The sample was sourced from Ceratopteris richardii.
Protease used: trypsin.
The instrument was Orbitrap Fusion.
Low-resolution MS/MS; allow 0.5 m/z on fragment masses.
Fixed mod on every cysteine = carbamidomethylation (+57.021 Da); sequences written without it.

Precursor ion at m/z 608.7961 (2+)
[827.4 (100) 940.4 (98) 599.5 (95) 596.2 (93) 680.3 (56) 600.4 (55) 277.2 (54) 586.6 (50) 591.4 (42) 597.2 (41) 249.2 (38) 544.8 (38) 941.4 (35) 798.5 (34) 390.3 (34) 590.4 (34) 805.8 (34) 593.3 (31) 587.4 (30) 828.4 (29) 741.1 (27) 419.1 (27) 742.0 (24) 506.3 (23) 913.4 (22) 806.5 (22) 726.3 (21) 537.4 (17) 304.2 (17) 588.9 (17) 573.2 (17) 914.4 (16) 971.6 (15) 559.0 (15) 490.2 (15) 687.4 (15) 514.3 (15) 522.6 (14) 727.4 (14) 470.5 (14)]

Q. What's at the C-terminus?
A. Arginine, written R.

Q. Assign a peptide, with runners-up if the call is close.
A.
1. LYIFSSSDER - near certain

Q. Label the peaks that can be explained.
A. y2 (304.2) | y3 (419.1) | y4 (506.3) | y5 (593.3) | y6 (680.3) | y7 (827.4) | y8 (940.4) | b2 (277.2) | b3 (390.3) | b4 (537.4) | b7 (798.5) | b8 (913.4) | a2 (249.2) | precursor-H2O^2 (599.5) | y7 13C (828.4) | b8 13C (914.4) | y8 13C (941.4)

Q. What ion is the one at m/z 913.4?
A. mz=913.4; ion=b8; description=the first 8 residues (LYIFSSSD), charge 1+

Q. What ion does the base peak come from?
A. The annotation at m/z 827.4 is y7, which stands for the last 7 residues (FSSSDER), charge 1+.

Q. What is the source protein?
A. leucine--tRNA ligase (KP509_37G003200, A0A8T2Q5K9), residues 1084 to 1093.